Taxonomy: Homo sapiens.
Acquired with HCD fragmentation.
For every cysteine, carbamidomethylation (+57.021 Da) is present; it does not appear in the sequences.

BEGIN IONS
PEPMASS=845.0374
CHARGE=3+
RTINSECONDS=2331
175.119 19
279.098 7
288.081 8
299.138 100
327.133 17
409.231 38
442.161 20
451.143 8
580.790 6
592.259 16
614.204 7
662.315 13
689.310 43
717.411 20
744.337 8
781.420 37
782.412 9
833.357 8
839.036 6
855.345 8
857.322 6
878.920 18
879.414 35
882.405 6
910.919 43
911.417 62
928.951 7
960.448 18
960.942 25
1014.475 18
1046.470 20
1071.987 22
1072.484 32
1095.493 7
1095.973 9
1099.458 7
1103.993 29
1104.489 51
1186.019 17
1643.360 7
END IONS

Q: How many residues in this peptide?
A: It has 21 residues.

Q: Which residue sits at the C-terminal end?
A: Arginine (R).

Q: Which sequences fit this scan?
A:
1. YYDGDVGNYYYGQGHPM(ox)KPHR: 0.99

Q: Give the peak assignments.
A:
y1	175.12
YD internal	279.10
DGD internal	288.08
a2	299.14
b2	327.13
y3	409.23
b3	442.16
YDGD internal	451.14
y10++	580.79
b5	614.20
y11++	662.32
y6-CH4SO	717.41
y6	781.42
precursor-H2O+++	839.04
y15-CH4SO++	878.92
y15-CH4SO++ isotope	879.41
y14++	882.41
y15++	910.92
y15++ isotope	911.42
y16++	960.45
y16++ isotope	960.94
y18-CH4SO++	1014.48
y18++	1046.47
y19-CH4SO++	1071.99
y19-CH4SO++ isotope	1072.48
y19-NH3++	1095.49
y19++	1103.99
y19++ isotope	1104.49

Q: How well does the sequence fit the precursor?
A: m/z calculated: 845.0378. Resulting error: -0.5 ppm.

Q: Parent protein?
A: Histone deacetylase 1 (HDAC1, Q13547), residues 14 to 34.

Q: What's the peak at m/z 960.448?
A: m/z 960.448 = y16++; the last 16 residues (VGNYYYGQGHPMKPHR), charge 2+.

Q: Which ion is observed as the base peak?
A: The signal at m/z 299.138 corresponds to a2, namely the first 2 residues (YY), charge 1+, minus CO.